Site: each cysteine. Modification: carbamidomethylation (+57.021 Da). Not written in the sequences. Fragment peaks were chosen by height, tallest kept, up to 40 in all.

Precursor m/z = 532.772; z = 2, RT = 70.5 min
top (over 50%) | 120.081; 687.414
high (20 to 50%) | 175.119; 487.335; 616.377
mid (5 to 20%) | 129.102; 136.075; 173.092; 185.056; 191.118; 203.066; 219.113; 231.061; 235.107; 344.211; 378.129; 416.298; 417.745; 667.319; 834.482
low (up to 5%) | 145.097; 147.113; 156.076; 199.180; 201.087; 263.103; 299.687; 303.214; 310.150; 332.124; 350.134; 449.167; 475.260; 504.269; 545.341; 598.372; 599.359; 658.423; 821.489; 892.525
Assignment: DDFAEALKR
Confidence: near certain, 99%
Monoisotopic mass: 1063.5298 Da | Share of listed intensity explained: 84% | Bonds covered: 8 of 8 | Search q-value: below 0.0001 | Protein match: Beta sliding clamp (Ferpe_1608, H9UDS4) | Precursor neutral mass: 1063.529 Da | Order taken from the database: none
Fragment matches:
- 120.081: F immonium
- 173.092: int AE-CO
- 175.119: y1
- 191.118: int FA-CO
- 201.087: int AE
- 203.066: a2
- 219.113: int FA
- 231.061: b2
- 235.107: int DF-CO
- 263.103: int DF
- 299.687: y5-H2O^2
- 303.214: y2
- 344.211: y6^2
- 350.134: a3
- 378.129: b3
- 416.298: y3
- 417.745: y7^2
- 449.167: b4
- 475.260: y8^2
- 487.335: y4
- 598.372: y5-H2O
- 616.377: y5
- 687.414: y6
- 834.482: y7

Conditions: The sample was prepared from Fervidobacterium pennivorans DSM 9078. The sample: strain: DSM 9078; genome: CP003260. The peptides come from proteins digested with trypsin. The data come from Orbitrap Exploris 480.